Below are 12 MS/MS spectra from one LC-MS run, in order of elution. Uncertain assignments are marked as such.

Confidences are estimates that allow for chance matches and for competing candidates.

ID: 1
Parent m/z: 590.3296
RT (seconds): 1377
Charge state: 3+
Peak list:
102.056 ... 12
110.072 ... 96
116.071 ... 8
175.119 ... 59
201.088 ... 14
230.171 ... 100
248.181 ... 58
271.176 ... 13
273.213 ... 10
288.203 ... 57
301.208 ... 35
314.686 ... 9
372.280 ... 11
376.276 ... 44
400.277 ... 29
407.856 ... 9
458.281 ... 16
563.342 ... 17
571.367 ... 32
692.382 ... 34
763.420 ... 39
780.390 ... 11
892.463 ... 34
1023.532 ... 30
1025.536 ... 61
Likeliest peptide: not identified
Measured neutral mass: 1767.967 Da

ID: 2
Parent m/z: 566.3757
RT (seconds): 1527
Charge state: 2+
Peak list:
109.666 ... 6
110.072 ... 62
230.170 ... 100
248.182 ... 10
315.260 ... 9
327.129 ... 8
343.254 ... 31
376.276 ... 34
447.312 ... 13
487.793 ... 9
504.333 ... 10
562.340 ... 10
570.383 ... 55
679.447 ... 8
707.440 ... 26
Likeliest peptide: unassigned
Measured neutral mass: 1130.737 Da

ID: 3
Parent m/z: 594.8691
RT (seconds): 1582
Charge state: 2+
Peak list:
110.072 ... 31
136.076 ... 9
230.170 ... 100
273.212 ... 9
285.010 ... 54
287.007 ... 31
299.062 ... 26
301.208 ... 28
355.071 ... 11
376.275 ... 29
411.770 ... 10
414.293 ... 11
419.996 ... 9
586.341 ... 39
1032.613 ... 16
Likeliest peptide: none found
Measured neutral mass: 1187.724 Da

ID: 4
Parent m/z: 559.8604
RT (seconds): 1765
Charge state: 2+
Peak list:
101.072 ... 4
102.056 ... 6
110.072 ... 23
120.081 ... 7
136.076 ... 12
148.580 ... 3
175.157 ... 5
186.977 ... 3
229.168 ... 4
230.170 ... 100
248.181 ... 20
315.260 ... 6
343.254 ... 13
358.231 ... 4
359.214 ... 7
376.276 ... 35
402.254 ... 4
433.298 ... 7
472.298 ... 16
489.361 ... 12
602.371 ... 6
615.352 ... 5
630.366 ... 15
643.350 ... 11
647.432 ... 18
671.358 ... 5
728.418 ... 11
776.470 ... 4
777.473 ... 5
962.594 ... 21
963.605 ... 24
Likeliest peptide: not identified
Measured neutral mass: 1117.706 Da

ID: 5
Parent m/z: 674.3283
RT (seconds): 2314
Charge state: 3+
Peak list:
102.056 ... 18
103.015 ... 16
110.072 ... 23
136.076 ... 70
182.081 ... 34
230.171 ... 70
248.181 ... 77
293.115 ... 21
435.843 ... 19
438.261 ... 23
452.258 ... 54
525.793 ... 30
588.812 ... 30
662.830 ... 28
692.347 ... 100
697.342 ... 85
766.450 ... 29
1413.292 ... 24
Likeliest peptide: unassigned
Measured neutral mass: 2019.963 Da

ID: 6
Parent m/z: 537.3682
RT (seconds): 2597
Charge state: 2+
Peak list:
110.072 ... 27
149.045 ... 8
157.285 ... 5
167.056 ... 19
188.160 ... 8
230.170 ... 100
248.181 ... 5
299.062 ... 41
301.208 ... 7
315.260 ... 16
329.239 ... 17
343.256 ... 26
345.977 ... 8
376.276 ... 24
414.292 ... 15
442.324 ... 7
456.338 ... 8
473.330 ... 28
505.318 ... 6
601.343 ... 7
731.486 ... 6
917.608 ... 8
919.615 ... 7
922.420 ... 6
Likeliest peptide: none found
Measured neutral mass: 1072.722 Da

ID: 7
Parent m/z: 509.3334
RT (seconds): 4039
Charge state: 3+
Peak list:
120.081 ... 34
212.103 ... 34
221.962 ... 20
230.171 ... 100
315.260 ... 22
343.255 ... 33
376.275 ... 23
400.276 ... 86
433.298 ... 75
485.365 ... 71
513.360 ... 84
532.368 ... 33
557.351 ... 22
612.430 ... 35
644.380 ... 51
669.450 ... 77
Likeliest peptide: no reliable match
Measured neutral mass: 1524.978 Da

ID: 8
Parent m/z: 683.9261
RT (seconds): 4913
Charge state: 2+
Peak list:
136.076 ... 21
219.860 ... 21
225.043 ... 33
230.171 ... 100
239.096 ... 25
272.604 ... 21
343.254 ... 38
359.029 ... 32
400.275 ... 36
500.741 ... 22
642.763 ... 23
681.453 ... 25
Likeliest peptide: (+229.16)-LGPLAFYK(+229.16)
How sure: 0.65
Measured neutral mass: 1365.838 Da
Peaks accounted for: 136.076 Imm-Y | 230.171 whole tag | 343.254 b1+ | 400.275 b2+ | 681.453 b5+

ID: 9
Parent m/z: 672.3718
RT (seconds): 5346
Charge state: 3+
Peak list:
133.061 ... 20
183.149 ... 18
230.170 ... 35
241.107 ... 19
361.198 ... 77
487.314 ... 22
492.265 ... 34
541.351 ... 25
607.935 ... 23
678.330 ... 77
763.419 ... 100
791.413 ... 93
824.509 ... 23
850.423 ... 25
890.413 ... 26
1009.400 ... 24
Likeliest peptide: none found
Measured neutral mass: 2014.094 Da

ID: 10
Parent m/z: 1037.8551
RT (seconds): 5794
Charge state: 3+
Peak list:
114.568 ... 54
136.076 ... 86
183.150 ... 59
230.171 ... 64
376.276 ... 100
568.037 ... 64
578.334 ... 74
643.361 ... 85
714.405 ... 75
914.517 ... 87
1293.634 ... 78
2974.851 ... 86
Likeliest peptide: (+229.16)-LQGDALSVGGYEQNPIFWDDVSDK(+229.16)
How sure: 0.60
Measured neutral mass: 3110.543 Da
Peaks accounted for: 136.076 Imm-Y | 230.171 whole tag | 376.276 y1+ | 578.334 y3+ | 643.361 b4+ | 714.405 b5+ | 914.517 b7+

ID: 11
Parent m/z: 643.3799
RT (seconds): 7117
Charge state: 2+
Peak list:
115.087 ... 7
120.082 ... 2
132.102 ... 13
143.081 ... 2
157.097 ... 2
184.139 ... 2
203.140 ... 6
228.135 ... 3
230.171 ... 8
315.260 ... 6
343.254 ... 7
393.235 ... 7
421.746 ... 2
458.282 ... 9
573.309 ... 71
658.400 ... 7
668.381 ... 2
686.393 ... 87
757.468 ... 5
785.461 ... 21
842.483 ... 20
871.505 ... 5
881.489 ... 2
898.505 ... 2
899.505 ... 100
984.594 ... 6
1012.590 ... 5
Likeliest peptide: none found
Measured neutral mass: 1284.745 Da

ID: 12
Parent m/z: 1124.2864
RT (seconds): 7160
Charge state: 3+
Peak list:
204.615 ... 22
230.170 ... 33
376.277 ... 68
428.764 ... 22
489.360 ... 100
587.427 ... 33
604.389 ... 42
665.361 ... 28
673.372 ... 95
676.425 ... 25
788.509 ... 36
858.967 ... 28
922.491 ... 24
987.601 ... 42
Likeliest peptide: (+229.16)-K(+229.16)LEAESNDLQEQIADLQAQIADLK(+229.16)
How sure: 0.90
Elemental formula: C138[13C]12H251N34[15N]3O49
Species: Danio rerio
Measured neutral mass: 3369.837 Da
Peaks accounted for: 230.170 whole tag | 376.277 y1+ | 489.360 y2+ | 587.427 b1+ | 604.389 y3+ | 673.372 b8++ | 788.509 y5+ | 922.491 b12++ | 987.601 y7+

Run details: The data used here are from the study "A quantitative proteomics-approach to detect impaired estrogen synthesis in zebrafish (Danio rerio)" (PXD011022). Organism of origin: Danio rerio. The protein sample was treated with trypsin for digestion. The data come from Q Exactive.